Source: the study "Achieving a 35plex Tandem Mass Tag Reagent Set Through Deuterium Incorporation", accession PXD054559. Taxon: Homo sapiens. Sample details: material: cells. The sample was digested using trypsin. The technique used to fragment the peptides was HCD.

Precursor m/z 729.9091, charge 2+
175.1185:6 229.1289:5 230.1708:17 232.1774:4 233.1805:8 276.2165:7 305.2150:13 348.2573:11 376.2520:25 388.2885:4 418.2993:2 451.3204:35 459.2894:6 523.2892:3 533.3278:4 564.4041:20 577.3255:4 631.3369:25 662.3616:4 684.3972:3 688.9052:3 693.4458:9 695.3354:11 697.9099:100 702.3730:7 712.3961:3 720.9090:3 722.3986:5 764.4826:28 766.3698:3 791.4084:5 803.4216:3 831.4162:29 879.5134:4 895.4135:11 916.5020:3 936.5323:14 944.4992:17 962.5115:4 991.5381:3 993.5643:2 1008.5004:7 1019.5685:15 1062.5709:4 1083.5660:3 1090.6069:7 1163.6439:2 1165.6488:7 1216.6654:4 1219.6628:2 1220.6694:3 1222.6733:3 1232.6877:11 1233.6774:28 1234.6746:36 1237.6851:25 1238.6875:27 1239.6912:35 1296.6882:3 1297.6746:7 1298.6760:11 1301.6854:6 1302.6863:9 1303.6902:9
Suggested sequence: [TMTpro]-AM[Oxidation]GDAEIK[TMTpro], probability 99%
Molecular formula: C50[13C]14H109N11[15N]4O20S
Calculated mass: 1457.8045 Da
Mass error: -0.6 ppm
Intensity explained: 54%
Cleavages seen: 7 of 7
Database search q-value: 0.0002
Protein match: Coatomer subunit beta' (COPB2, P35606)
Neutral mass: 1457.804 Da
Fragment ions:
  451.3204 y1
  564.4041 y2
  693.4458 y3
  764.4826 y4
  879.5134 y5
  936.5323 y6
  1083.5660 y7
  376.2520 b1
  523.2892 b2
  695.3354 b4
  766.3698 b5
  895.4135 b6
  1008.5004 b7
  1019.5685 y7-CH4SO
  459.2894 b2-CH4SO
  631.3369 b4-CH4SO
  702.3730 b5-CH4SO
  831.4162 b6-CH4SO
  944.4992 b7-CH4SO
  348.2573 a1
  697.9099 parent-CH4SO²⁺
  720.9090 parent-H2O²⁺
  305.2150 tag ion